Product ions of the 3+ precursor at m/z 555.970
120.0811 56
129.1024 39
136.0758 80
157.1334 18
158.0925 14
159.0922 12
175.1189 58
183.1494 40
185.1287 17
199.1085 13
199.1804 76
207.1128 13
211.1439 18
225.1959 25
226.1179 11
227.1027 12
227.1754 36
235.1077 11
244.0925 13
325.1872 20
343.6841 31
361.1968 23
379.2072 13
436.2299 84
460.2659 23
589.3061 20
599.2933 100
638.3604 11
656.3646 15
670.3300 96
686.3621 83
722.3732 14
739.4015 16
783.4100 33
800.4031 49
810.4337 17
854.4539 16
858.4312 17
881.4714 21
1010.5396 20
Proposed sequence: LLGSVGEPINPEVWR
ID confidence: 99%
Calculated mass: 1664.8886 Da
Bond coverage: 8 of 14
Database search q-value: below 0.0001
Protein: Acetyl-coenzyme A synthetase (acsA, Q1D030)
Position in protein: 381-395
Fragment annotation:
120.0811 56 ?
129.1024 39 ?
136.0758 80 ?
157.1334 18 ?
158.0925 14 y1-NH3
159.0922 12 immonium W
175.1189 58 y1
183.1494 40 ?
185.1287 17 ?
199.1085 13 ?
199.1804 76 a2
207.1128 13 ?
211.1439 18 ?
225.1959 25 ?
226.1179 11 ?
227.1027 12 ?
227.1754 36 b2
235.1077 11 ?
244.0925 13 ?
325.1872 20 int PIN
343.6841 31 y5 2+
361.1968 23 y2
379.2072 13 ?
436.2299 84 ?
460.2659 23 y3
589.3061 20 y4
599.2933 100 ?
638.3604 11 ?
656.3646 15 b7
670.3300 96 ?
686.3621 83 y5
722.3732 14 ?
739.4015 16 ?
783.4100 33 ?
800.4031 49 y6
810.4337 17 ?
854.4539 16 ?
858.4312 17 ?
881.4714 21 ?
1010.5396 20 y8

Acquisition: The sample analysed here came from Myxococcus xanthus DK 1622. Sample conditions: strain: DK1622 derivative. For digestion, trypsin was used. The spectra were recorded on Q Exactive.